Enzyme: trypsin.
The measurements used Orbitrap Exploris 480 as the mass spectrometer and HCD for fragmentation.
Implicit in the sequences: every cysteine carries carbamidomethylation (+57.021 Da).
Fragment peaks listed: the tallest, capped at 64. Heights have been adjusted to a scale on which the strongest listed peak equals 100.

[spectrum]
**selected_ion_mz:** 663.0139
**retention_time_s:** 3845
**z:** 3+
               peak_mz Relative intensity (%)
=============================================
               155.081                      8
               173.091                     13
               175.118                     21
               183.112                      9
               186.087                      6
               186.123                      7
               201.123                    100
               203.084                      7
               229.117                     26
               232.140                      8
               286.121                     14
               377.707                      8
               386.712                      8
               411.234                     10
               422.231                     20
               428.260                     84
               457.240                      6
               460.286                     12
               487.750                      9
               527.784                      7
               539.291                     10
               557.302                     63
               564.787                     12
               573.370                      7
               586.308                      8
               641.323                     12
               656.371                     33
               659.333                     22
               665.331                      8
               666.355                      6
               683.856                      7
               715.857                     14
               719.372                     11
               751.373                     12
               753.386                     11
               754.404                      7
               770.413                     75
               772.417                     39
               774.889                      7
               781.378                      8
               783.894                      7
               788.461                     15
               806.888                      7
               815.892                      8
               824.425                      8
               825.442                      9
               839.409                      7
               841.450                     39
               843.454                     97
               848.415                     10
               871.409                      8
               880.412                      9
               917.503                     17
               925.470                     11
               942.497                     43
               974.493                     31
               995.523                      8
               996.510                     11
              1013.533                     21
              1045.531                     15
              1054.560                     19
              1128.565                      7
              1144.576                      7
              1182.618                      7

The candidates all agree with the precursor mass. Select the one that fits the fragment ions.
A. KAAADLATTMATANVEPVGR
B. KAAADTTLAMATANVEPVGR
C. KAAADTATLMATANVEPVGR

Choice B, KAAADTTLAMATANVEPVGR. The b and y ion matches total 17 for A, 19 for B and 17 for C.

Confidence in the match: confident, 99%
Peak annotations: int(AT-H2O) 155.081, int(AT) 173.091, y1 175.118, b2-NH3 183.112, int(AN) 186.087, int(AM) 203.084, y2 232.140, b8-H2O++ 377.707, b8++ 386.712, y4-NH3 411.234, b9++ 422.231, y4 428.260, b5 457.240, b10++ 487.750, y5-H2O 539.291, y5 557.302, b12-H2O++ 564.787, b7-H2O 641.323, y6 656.371, b7 659.333, y7-NH3 753.386, b8-H2O 754.404, y7 770.413, b8 772.417, y8-NH3 824.425, b9-H2O 825.442, y8 841.450, b9 843.454, y9-NH3 925.470, y9 942.497, b10 974.493, y10-H2O 995.523, y10-NH3 996.510, y10 1013.533, b11 1045.531, b12-H2O 1128.565, y11 1144.576
Further peaks fit a co-eluting peptide: DLEEATM[+15.9949]QHESQIATLR [z=3] - b2 229.117, y4 460.286, y5 573.370, y7 788.461, y8 917.503, y9 1054.560, y10 1182.618